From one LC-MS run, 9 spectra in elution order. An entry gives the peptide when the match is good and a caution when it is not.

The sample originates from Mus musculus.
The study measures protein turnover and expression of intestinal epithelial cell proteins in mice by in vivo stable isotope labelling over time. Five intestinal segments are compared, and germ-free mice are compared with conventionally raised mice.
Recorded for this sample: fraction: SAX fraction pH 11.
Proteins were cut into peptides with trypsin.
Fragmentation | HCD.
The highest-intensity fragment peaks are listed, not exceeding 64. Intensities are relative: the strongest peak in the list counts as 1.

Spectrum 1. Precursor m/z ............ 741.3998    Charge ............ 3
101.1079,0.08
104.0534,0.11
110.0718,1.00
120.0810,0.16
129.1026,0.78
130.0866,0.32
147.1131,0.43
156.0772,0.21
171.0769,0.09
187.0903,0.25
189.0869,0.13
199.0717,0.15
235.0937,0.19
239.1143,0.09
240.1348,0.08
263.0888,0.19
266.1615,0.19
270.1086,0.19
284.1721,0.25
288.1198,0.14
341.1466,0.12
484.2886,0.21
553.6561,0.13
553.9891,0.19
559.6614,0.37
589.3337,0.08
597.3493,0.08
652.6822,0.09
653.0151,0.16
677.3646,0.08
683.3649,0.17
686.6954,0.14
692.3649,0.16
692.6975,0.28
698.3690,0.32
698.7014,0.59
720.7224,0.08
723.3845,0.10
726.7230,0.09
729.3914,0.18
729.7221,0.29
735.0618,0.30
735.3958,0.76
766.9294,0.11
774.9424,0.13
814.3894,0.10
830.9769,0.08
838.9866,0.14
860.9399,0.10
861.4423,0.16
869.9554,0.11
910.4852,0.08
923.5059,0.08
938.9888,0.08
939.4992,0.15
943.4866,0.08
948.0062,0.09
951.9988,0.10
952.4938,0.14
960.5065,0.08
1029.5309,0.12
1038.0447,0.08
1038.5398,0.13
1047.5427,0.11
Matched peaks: Imm-K 101.1079, Imm-H 110.0718, y1-H2O 129.1026, y1-NH3 130.0866, y1 147.1131, a2 189.0869, b2-H2O 199.0717, int TH 239.1143, y2-H2O 266.1615, b3-H2O 270.1086, y2 284.1721, b3 288.1198, b4-H2O 341.1466, y4 484.2886, precursor-H2O 3+ 735.0618, precursor-NH3 3+ 735.3958, y13 2+ 774.9424, y14 2+ 838.9866, b16-NH3 2+ 860.9399, b16-NH3 2+ isotope 861.4423, y16-NH3 2+ 923.5059, y8 939.4992, b18-H2O 2+ 960.5065, b19-NH3 2+ 1029.5309, b19 2+ 1038.0447, b19 2+ isotope 1038.5398
Sequences that fit:
#1 ESAAADKRPTVRPRSDVTHK as its M+1 isotope (0.90)
Elemental formula: C92H157N33O31; Calculated monoisotopic mass: 2220.1723 Da; Intensity explained: 51%; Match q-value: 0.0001

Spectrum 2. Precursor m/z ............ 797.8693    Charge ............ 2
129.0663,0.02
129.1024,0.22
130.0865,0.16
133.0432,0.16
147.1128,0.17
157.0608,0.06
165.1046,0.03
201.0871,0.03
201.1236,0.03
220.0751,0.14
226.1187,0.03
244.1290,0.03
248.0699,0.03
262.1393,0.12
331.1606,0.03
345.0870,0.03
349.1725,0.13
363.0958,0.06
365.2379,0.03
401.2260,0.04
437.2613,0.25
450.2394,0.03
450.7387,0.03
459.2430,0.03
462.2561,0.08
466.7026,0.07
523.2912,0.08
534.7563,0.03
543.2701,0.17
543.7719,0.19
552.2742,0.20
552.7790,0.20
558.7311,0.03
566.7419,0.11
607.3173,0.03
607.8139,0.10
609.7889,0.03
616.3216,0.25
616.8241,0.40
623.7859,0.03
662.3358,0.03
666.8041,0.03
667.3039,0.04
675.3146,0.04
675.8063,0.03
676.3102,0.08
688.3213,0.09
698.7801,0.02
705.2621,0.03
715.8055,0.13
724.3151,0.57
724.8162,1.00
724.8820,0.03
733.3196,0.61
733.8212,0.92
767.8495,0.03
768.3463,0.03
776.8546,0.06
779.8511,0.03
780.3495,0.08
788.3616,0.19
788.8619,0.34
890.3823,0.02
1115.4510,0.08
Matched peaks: y1-H2O 129.1024, y1-NH3 130.0865, a1 133.0432, y1 147.1128, a2 220.0751, y2-H2O 244.1290, b2 248.0699, y2 262.1393, y3-H2O 331.1606, b3-H2O 345.0870, y3 349.1725, b3 363.0958, y4 462.2561, b8 2+ 466.7026, y9 2+ 523.2912, b10 2+ 566.7419, y11-H2O 2+ 607.3173, y11-NH3 2+ 607.8139, y11 2+ 616.3216, y11 2+ isotope 616.8241, y6 662.3358, b12 2+ 666.8041, b12 2+ isotope 667.3039, b6 705.2621, b13-NH3 2+ 715.8055, b13 2+ 724.3151, b13 2+ isotope 724.8162, precursor-H2O 2+ 788.3616, precursor-NH3 2+ 788.8619, b10-NH3 1115.4510
Sequences that fit:
#1 C[+57.0215]SDGERARAELSDK as its M+1 isotope (0.99)
Elemental formula: C61H104N22O26S; Calculated monoisotopic mass: 1592.7213 Da; Intensity explained: 58%; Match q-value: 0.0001

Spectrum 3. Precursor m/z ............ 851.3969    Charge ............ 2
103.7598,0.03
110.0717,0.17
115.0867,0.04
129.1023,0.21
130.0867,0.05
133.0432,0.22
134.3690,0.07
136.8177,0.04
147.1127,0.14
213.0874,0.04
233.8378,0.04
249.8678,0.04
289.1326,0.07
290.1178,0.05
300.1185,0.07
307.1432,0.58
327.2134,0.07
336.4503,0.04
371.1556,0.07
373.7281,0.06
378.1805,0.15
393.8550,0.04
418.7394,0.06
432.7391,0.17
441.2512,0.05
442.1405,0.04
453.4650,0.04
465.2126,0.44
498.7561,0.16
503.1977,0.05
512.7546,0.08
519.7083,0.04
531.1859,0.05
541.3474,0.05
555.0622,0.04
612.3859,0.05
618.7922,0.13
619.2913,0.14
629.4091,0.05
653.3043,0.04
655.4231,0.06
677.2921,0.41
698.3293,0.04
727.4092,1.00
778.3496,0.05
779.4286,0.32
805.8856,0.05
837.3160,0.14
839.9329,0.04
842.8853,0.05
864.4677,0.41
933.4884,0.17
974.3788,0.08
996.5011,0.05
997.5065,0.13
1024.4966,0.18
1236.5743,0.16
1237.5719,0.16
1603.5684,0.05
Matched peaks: Imm-H 110.0717, y1-H2O 129.1023, y1-NH3 130.0867, Imm-C(cam) 133.0432, y1 147.1127, int PD 213.0874, y2-H2O 289.1326, y2-NH3 290.1178, int PDS 300.1185, y2 307.1432, b3 327.2134, int PDSA 371.1556, y3 378.1805, b8 2+ 432.7391, y4 465.2126, b9 2+ 512.7546, int PDSAC[+57.0215] 531.1859, b5 541.3474, b6 612.3859, b11 2+ 618.7922, b11 2+ isotope 619.2913, b12-H2O 2+ 653.3043, y6 677.2921, b7 727.4092, y7 837.3160, b8 864.4677, y8 974.3788, a9 996.5011, a9 isotope 997.5065, b9 1024.4966, b11 1236.5743, b11 isotope 1237.5719
Sequences that fit:
#1 LGRTIADHC[+57.0215]PDSAC[+57.0215]K as its M+1 isotope (0.99)
Elemental formula: C68H113N23O24S2; Calculated monoisotopic mass: 1699.7770 Da; Intensity explained: 77%; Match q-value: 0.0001

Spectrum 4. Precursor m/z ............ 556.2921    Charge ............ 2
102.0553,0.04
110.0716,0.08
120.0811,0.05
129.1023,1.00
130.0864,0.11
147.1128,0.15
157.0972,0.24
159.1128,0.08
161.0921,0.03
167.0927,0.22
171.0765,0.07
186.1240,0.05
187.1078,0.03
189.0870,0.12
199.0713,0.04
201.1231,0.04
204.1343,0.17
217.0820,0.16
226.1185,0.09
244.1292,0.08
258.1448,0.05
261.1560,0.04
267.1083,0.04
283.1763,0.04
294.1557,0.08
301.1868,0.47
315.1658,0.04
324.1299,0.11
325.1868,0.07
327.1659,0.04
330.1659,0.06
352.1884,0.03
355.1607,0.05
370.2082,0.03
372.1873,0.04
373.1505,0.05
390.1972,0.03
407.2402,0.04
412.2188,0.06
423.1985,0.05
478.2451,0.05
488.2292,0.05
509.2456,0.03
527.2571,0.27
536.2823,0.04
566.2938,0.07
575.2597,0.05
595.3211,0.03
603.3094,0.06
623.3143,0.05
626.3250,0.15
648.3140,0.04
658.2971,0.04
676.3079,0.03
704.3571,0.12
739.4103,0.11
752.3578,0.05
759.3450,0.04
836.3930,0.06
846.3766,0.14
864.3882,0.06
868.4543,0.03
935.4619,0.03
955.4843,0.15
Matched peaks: Imm-E 102.0553, Imm-H 110.0716, a2 129.1023, y1-NH3 130.0864, y1 147.1128, b2 157.0972, y2-H2O 186.1240, y2-NH3 187.1078, int SE-CO 189.0870, int SE-H2O 199.0713, y2 204.1343, int SE 217.0820, b3-H2O 226.1185, b3 244.1292, int HE[+57.0215] 324.1299, int SEI 330.1659, b4-H2O 355.1607, y6 2+ 370.2082, y3-H2O 372.1873, y3 390.1972, int VHE[+57.0215] 423.1985, y8 2+ 478.2451, y4-H2O 509.2456, y4 527.2571, int IVHE[+57.0215] 536.2823, y5 626.3250, y6 739.4103, y7 868.4543, y8 955.4843
Sequences that fit:
#1 GVSEIVHE[+57.0215]GK (0.60)
#2 GVSEIVH[+57.0215]EGK (0.15)
#3 something else (0.25)

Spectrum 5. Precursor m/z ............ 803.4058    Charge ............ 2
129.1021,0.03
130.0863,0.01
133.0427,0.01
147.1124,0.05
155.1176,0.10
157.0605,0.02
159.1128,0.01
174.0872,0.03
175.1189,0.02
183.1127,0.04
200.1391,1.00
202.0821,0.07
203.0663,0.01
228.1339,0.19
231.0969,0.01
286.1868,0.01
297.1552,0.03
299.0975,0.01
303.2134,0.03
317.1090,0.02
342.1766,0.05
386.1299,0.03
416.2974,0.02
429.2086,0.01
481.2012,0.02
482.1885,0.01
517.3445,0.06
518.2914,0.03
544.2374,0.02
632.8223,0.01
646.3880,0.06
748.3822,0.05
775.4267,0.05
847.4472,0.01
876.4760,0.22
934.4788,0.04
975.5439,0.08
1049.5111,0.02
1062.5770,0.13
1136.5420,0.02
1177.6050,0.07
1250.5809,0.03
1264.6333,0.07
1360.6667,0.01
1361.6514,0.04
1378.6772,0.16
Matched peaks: y1-H2O 129.1021, y1-NH3 130.0863, y1 147.1124, int NS-CO 174.0872, a2 200.1391, int NS 202.0821, int SD 203.0663, b2 228.1339, int TE 231.0969, y2-NH3 286.1868, int NSD-H2O 299.0975, y2 303.2134, int NSD 317.1090, b3 342.1766, y3 416.2974, b4 429.2086, y4 517.3445, b5 544.2374, y11 2+ 632.8223, y5 646.3880, y6 775.4267, y7 876.4760, y8 975.5439, y9 1062.5770, y10 1177.6050, y11 1264.6333, y12-H2O 1360.6667, y12-NH3 1361.6514, y12 1378.6772
Sequences that fit:
#1 [+57.0215]-GLNSDSVTEETLRK (0.65)
#2 something else (0.35)

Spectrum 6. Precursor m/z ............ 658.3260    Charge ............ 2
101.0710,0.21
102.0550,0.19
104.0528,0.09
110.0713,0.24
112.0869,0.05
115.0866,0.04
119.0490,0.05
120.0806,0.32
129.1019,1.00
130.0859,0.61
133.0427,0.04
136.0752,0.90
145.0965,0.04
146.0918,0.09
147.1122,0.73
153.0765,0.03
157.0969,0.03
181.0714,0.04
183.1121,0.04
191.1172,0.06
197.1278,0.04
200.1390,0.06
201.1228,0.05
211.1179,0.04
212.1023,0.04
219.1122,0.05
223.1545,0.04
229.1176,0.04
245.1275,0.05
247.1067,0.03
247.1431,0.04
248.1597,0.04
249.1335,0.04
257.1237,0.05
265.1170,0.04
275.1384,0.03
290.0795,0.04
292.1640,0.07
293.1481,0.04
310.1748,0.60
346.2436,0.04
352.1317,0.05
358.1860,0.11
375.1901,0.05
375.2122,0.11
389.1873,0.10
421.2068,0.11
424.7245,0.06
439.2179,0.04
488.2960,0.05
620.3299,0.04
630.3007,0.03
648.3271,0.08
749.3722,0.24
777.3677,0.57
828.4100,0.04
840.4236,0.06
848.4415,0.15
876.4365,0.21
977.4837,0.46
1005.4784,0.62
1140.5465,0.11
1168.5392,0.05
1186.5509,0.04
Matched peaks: Imm-E 102.0550, Imm-R-NH3 112.0869, Imm-F 120.0806, y1-H2O 129.1019, y1-NH3 130.0859, Imm-C(cam) 133.0427, Imm-Y 136.0752, y1 147.1122, a2 191.1172, int EV-CO 201.1228, b2 219.1122, int EV 229.1176, int C[+57.0215]E 290.0795, y2-H2O 292.1640, y2-NH3 293.1481, y2 310.1748, b3-NH3 358.1860, b3 375.2122, b6 2+ 389.1873, y3-H2O 421.2068, y3 439.2179, b4 488.2960, a5 620.3299, b5 648.3271, a6 749.3722, b6 777.3677, a7 848.4415, b7 876.4365, a8 977.4837, b8 1005.4784, a9 1140.5465, b9 1168.5392
Sequences that fit:
#1 FARIC[+57.0215]EVEYK as its M+1 isotope (0.90)
Elemental formula: C59H91N15O17S; Calculated monoisotopic mass: 1313.6438 Da; Intensity explained: 81%; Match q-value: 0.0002

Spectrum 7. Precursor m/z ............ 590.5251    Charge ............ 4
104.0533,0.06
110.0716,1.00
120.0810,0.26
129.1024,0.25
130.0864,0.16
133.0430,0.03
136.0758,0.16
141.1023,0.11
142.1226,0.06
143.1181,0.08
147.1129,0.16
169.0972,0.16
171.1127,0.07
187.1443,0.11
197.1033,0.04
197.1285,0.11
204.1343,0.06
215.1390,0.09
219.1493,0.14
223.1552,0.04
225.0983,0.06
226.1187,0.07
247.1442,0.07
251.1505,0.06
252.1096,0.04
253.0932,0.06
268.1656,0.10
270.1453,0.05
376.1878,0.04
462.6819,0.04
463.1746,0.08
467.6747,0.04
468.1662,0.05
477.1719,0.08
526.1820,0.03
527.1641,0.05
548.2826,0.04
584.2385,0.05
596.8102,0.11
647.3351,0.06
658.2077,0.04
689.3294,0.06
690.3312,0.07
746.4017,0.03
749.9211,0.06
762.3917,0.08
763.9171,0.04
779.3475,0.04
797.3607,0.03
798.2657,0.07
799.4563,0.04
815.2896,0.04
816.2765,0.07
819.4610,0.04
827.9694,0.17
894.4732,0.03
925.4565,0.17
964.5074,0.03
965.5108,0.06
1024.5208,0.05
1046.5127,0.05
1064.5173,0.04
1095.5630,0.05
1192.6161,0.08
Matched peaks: Imm-M 104.0533, Imm-H 110.0716, y1-H2O 129.1024, y1-NH3 130.0864, Imm-C(cam) 133.0430, Imm-Y 136.0758, int PA-CO 141.1023, int AV-CO 143.1181, y1 147.1129, int PA 169.0972, int AV 171.1127, int LT-CO 187.1443, int LT-H2O 197.1285, int LT 215.1390, int HL-CO 223.1552, a2 225.0983, int HL 251.1505, b2 253.0932, int PAV 268.1656, int TPA 270.1453, b8-H2O 2+ 468.1662, b8 2+ 477.1719, b4 527.1641, y9 2+ 548.2826, b10 2+ 584.2385, y10 2+ 596.8102, y11 2+ 647.3351, b5 658.2077, y6 762.3917, b7-H2O 798.2657, b7 816.2765, y7 925.4565, y8 1024.5208, y9 1095.5630, y10 1192.6161
Sequences that fit:
#1 HN[+0.9840]NC[+57.0215]MASHLTPAVYARLC[+57.0215]DK (0.60)
#2 HNN[+0.9840]C[+57.0215]MASHLTPAVYARLC[+57.0215]DK (0.40)

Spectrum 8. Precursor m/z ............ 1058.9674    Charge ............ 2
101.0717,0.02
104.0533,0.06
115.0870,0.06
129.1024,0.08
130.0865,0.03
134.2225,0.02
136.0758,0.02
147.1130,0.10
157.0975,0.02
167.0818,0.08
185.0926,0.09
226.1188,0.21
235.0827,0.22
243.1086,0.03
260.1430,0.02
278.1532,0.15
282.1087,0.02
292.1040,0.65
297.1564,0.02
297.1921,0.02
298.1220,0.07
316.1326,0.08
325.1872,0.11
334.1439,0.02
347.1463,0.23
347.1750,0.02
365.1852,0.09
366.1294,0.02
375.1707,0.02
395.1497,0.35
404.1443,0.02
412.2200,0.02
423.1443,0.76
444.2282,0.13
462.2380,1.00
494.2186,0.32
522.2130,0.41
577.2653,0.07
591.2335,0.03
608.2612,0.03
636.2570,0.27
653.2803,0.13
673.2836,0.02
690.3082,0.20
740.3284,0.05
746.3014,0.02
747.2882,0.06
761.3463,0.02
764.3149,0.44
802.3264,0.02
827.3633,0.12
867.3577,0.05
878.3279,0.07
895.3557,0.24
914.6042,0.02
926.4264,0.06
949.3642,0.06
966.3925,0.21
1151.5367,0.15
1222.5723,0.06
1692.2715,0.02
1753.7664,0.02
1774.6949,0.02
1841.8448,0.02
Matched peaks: Imm-Q 101.0717, Imm-M 104.0533, y1-H2O 129.1024, y1-NH3 130.0865, Imm-Y 136.0758, y1 147.1130, int PS-CO 157.0975, int PS-H2O 167.0818, int PS 185.0926, int PQ 226.1188, b2 235.0827, int NQ 243.1086, y2-H2O 260.1430, y2 278.1532, b3 292.1040, int APQ 297.1564, int PSM-H2O 298.1220, int PSM 316.1326, int PQV 325.1872, y3-H2O 347.1750, y3 365.1852, int SYD 366.1294, a4 395.1497, int PQVS 412.2200, b4 423.1443, y4-H2O 444.2282, y4 462.2380, a5 494.2186, b5 522.2130, y5 577.2653, a6 608.2612, b6 636.2570, int PQVSYD 690.3082, y6 740.3284, b7-H2O 746.3014, b7-NH3 747.2882, b7 764.3149, y7 827.3633, a8 867.3577, b8-NH3 878.3279, b8 895.3557, y8 926.4264, b9-NH3 949.3642, b9 966.3925, y10 1151.5367, y11 1222.5723
Sequences that fit:
#1 HN[-17.0265]GMVNQMAPQVSYDPSMK (0.75)
#2 something else (0.25)

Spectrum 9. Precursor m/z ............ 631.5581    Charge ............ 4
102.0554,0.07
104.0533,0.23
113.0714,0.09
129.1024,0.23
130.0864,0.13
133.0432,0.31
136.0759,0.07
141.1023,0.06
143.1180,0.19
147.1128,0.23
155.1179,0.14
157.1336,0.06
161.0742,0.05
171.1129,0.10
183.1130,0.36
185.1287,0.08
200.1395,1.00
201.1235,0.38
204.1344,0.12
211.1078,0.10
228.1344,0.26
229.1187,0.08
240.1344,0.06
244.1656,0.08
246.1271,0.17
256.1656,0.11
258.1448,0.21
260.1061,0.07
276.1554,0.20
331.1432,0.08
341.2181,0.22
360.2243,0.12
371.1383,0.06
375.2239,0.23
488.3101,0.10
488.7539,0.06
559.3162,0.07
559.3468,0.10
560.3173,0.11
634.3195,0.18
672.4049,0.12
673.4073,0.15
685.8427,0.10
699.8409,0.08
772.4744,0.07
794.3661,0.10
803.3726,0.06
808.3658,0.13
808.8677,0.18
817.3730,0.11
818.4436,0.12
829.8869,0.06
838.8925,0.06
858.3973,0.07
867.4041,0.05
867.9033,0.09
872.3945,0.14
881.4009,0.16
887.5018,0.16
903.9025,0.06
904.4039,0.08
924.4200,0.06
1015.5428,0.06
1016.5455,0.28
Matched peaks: a1 102.0554, Imm-M 104.0533, y1-H2O 129.1024, y1-NH3 130.0864, Imm-C(cam) 133.0432, y1 147.1128, a2 201.1235, b2-H2O 211.1078, int GAV 228.1344, b2 229.1187, int AAI 256.1656, y2-H2O 258.1448, int AGM 260.1061, y2 276.1554, int AQM 331.1432, b3-H2O 371.1383, y3 375.2239, y4 488.3101, y5 559.3468, b12-H2O 2+ 634.3195, b13-H2O 2+ 699.8409, b15-H2O 2+ 808.3658, b15-H2O 2+ isotope 808.8677, b15 2+ 817.3730, y8 818.4436, b17-H2O 2+ 872.3945, b17 2+ 881.4009
Sequences that fit:
#1 EVC[+57.0215]GAVSRRAAQMC[+57.0215]GAGMAAIVEK as its M+1 isotope (0.90)
Elemental formula: C101H176N34O33S4; Calculated monoisotopic mass: 2521.2022 Da; Intensity explained: 47%; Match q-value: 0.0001